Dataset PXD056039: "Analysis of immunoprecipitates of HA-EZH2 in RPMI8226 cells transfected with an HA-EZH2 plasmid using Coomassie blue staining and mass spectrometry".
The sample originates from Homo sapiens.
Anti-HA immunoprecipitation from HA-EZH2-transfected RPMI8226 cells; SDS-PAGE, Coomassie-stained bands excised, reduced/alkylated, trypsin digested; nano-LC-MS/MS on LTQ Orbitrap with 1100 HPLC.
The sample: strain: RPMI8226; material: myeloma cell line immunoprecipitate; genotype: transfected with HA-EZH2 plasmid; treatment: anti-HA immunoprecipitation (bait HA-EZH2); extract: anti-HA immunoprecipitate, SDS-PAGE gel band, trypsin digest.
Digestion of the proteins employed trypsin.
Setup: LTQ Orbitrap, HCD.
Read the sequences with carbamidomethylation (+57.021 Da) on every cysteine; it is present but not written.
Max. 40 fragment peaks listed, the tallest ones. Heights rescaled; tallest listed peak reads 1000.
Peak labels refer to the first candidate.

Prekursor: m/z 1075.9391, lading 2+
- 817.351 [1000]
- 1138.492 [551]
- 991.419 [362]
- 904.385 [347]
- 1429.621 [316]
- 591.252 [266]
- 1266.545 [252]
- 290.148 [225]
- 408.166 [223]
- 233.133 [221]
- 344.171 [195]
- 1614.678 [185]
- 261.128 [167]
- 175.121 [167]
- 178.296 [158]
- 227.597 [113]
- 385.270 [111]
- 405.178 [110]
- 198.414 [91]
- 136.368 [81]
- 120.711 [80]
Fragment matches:
| m/z | ion |
|---|---|
| 175.121 | y1 |
| 233.133 | a2 |
| 261.128 | b2 |
| 290.148 | y2 |
| 405.178 | y3 |
| 408.166 | b3 |
| 591.252 | y4 |
| 817.351 | y6 |
| 904.385 | y7 |
| 991.419 | y8 |
| 1138.492 | y9 |
| 1266.545 | y10 |
| 1429.621 | y11 |
| 1614.678 | y13 |
Candidates:
1. M[Oxidation]IM[Oxidation]EGQYQFSSPEWDDR: 99%
PTMs: oxidation on M1 and oxidation on M3
Molecular formula: C92H131N23O33S2
Precursor error: -3.9 ppm
Matched intensity: 84%
Bonds covered: 13 of 16
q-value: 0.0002
Species: Homo sapiens
Observed mass: 2149.864 Da